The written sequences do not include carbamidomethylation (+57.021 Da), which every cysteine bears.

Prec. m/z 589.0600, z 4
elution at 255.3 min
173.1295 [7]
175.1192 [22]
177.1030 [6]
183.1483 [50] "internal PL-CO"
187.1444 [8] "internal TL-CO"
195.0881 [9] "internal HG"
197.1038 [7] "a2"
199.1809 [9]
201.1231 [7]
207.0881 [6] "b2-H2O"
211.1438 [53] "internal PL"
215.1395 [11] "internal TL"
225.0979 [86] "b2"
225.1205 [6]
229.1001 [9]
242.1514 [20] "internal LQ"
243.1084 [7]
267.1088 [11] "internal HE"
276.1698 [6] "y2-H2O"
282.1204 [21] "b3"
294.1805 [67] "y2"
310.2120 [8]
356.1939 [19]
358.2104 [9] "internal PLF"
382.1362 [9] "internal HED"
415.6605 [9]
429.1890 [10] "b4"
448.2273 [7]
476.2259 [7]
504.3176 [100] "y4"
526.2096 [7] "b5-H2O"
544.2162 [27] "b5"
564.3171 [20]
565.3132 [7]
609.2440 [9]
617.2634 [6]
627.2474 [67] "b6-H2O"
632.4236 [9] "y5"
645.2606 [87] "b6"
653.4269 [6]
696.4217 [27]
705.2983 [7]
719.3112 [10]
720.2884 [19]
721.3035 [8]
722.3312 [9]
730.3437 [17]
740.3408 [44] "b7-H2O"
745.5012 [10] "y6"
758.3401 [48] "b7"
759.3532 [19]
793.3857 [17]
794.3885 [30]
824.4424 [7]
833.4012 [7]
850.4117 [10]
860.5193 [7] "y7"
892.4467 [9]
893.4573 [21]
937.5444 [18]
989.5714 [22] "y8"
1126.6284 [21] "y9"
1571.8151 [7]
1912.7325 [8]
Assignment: SHGFDTLLQN[Deamidated]LHEDLKPLFK
Confidence in the match: possible, 60%
Close rivals: SHGFDTLLQ[Deamidated]NLHEDLKPLFK (unlikely, 35%)
Protein match: Tumor necrosis factor alpha-induced protein 2 (TNFAIP2, Q03169)
Species: Homo sapiens

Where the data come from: Organism of origin: Homo sapiens. Sample details: method: SILAC spike-in standard, Q Exactive LC-MS/MS. enzyme=trypsin. Fragmentation was done with HCD.